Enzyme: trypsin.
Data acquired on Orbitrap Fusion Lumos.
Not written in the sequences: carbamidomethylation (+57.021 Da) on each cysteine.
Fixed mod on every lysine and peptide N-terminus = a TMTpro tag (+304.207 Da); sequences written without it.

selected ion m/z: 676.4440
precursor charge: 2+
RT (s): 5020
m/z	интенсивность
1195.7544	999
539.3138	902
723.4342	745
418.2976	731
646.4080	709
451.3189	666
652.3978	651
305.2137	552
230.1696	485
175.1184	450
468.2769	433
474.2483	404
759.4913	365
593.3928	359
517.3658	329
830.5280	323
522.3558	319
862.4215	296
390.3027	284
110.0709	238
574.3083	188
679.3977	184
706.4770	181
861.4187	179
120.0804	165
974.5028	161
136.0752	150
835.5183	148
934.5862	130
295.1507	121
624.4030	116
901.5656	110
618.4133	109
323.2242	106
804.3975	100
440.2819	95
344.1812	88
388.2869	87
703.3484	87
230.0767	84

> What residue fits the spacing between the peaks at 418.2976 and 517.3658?
The spacing comes out at 99.0682. That corresponds to valine (V), residue mass 99.0684.

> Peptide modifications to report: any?
No modification to report.

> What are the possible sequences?
1. LVEIAAK (0.99)

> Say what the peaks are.
y1 at 451.3189, y2 at 522.3558, y3 at 593.3928, y4 at 706.4770, y5 at 835.5183, y6 at 934.5862, b1 at 418.2976, b2 at 517.3658, b3 at 646.4080, b4 at 759.4913, b5 at 830.5280, b6 at 901.5656, a1 at 390.3027, a3 at 618.4133, cleaved tag at 305.2137
Further peaks fit a co-eluting peptide: YAIAVNDLGTEYVHR, charge 3, m/z 675.70; its peaks: y1 at 175.1184, b2 at 539.3138, y4 at 574.3083, b3 at 652.3978, y5 at 703.3484, b4 at 723.4342, y6 at 804.3975, y7 at 861.4187, y8 at 974.5028